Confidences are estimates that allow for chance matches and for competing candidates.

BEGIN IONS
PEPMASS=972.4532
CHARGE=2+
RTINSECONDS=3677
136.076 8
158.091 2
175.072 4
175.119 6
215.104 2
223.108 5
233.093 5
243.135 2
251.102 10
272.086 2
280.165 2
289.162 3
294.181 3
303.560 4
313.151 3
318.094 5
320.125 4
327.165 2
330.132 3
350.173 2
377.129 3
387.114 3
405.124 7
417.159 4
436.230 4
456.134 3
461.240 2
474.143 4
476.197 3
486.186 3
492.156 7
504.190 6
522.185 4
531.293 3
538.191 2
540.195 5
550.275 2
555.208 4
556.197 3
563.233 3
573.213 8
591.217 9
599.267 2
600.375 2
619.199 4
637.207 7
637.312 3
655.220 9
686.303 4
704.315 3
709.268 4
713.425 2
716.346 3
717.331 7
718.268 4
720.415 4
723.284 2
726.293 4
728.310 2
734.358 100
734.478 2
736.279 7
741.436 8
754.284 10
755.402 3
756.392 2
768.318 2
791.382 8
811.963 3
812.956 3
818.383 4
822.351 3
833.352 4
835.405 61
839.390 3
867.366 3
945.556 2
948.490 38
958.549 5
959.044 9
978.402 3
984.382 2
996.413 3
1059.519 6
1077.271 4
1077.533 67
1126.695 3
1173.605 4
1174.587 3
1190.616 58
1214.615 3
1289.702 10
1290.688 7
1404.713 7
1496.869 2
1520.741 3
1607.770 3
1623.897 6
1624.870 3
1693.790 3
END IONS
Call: YSSSDDVIELTPSNFNR
Estimated probability: 0.99
Not ruled out: none in contention
Molecular formula: C83H126N22O32; Precursor mass error: +0.5 ppm; Explained intensity: 68%; Backbone bonds with an ion: 12 of 16; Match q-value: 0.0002; Protein match: Protein disulfide-isomerase A6 (PDIA6, A6QNL5); Residues the ladder does not order: Y1-S2, S3-D5, P12-S13
Peak assignments: {"175.119": "y1 +R", "289.162": "y2 +N", "436.230": "y3 +F", "550.275": "y4 +N", "734.358": "y6 +PS", "835.405": "y7 +T", "948.490": "y8 +L", "1077.533": "y9 +E", "1190.616": "y10 +I", "1404.713": "y12 +DV", "1693.790": "y15 +SSD", "251.102": "b2 +YS", "540.195": "b5 +SSD", "655.220": "b6 +D", "754.284": "b7 +V", "867.366": "b8 +I", "996.413": "b9 +E", "158.091": "y1-17", "716.346": "y6-18", "717.331": "y6-17", "818.383": "y7-17", "1059.519": "y9-18", "233.093": "b2-18", "320.125": "b3-18", "522.185": "b5-18", "637.207": "b6-18", "736.279": "b7-18", "978.402": "b9-18", "223.108": "a2", "726.293": "a7", "175.072": "int. SS", "215.104": "int. DV", "243.135": "int. IE", "318.094": "int. SDD", "330.132": "int. DDV", "377.129": "int. SSSD", "405.124": "int. SSDD", "417.159": "int. SDDV", "136.076": "Imm-Y"}

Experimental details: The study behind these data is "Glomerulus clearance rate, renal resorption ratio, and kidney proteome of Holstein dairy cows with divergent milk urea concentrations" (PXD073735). The analysed material came from Bos taurus. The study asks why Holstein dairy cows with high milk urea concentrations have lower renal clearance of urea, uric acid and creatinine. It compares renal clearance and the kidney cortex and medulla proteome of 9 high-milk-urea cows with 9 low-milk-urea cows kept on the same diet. Sample conditions: strain: German Holstein; material: kidney cortex and medulla; medium: total mixed ration, 15% crude protein. Protein cleavage by trypsin. Source instrument: Q Exactive HF.